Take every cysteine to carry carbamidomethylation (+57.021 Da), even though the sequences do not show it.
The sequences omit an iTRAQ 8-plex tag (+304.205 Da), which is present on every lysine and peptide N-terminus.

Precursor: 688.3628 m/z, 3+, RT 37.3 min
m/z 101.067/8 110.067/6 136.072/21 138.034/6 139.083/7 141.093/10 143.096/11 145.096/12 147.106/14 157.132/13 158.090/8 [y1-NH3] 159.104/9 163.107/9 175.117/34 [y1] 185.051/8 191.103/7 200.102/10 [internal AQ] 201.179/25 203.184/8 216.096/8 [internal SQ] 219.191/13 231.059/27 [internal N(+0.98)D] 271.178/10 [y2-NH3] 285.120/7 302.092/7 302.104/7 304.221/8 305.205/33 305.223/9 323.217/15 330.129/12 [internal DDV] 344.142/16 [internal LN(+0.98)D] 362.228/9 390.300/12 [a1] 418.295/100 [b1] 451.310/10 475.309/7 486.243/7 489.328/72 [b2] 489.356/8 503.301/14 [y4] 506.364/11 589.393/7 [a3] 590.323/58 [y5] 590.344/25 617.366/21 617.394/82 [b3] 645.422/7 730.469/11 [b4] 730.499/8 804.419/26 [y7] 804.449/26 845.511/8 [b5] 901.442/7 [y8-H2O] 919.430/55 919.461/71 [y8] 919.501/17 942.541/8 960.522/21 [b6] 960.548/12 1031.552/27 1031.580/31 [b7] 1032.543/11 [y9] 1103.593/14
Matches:
- IAQLN(+0.98)DAIDDVSSQLR - 0.98
Modifications: deamidation on N5 | Monoisotopic mass: 2062.0849 Da | Explained intensity: 55% | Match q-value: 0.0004 | Protein's organism: Arachis hypogaea | Observed mass: 2062.067 Da | Residues whose order the peaks leave open: D10-V11, S13-L15

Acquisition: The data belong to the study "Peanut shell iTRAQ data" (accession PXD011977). The specimen is from Arachis hypogaea. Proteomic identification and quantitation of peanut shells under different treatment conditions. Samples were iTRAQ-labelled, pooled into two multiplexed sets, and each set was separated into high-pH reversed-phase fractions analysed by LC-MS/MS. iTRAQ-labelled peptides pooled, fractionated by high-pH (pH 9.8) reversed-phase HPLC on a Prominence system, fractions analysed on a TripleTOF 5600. The sample: run type: fraction series; material: shell; extract: high-pH reversed-phase peptide fraction; itraq channels: mixed treatment conditions. Protease used: trypsin. The instrument in this experiment was TripleTOF 5600.